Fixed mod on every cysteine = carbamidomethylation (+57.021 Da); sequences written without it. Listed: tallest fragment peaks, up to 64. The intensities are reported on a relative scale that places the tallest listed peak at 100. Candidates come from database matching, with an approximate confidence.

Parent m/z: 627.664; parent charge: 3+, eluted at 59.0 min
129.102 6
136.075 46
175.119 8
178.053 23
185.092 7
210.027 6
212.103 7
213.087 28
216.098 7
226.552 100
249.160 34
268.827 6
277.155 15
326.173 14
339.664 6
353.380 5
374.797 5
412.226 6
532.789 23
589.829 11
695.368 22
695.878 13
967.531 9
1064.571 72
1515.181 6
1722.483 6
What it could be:
1) IYTNPDIPSSYKDVIR - strong
Modified residues: none
Backbone bonds with an ion: 5 of 15
From protein: ABC transporter substrate-binding protein (ENL60_01750, A0A7V4KD55)
Location: 128-143
Peptide ends: one end was not made by the enzyme
Annotation: 1064.571 is y9; 136.075 is immonium Y; 249.160 is a2; 213.087 is internal PD; 532.789 is y9^2; 695.368 is y12^2; 277.155 is b2; 326.173 is internal PDI; 967.531 is y8; 175.119 is y1; 185.092 is internal PS; 216.098 is internal TN; 212.103 is internal NP

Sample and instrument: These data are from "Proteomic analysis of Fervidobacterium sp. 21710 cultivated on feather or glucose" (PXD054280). Sample conditions: organism: Fervidobacterium sp; strain: DSM 21710; genome: CP126500. The peptides come from proteins digested with trypsin. Source instrument: Orbitrap Exploris 480.